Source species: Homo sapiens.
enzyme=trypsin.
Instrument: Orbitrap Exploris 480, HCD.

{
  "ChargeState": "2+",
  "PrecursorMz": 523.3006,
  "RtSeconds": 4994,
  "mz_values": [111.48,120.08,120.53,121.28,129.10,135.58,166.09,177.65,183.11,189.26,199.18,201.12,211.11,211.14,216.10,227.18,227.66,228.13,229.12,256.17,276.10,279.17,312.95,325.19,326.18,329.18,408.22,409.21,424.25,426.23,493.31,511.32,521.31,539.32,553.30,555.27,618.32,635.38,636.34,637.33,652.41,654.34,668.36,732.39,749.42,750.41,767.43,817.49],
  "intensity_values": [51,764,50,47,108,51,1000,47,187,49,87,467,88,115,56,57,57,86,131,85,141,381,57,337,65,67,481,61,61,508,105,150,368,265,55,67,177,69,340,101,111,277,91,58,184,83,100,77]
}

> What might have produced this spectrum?
EVPLNTIIF (confidence 0.99)

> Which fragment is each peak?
{"120.08": "Imm-F", "166.09": "y1", "199.18": "internal II-28", "201.12": "a2", "211.11": "b2-18", "211.14": "internal PL", "216.10": "internal NT", "227.18": "internal II", "228.13": "internal LN", "229.12": "b2", "279.17": "y2", "325.19": "internal PLN", "329.18": "internal LNT", "424.25": "internal VPLN", "426.23": "internal PLNT", "539.32": "internal PLNTI", "553.30": "b5", "636.34": "b6-18", "637.33": "b6-17", "652.41": "internal PLNTII", "654.34": "b6", "749.42": "b7-18", "750.41": "b7-17", "767.43": "b7", "817.49": "y7"}

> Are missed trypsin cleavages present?
There are none.

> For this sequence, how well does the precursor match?
The mass error is +1.1 ppm, as the calculated m/z is 523.3001.

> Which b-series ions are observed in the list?
b2, b5, b6 and b7.

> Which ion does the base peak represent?
m/z 166.09 is due to y1, that is, the last residue (F), charge 1+.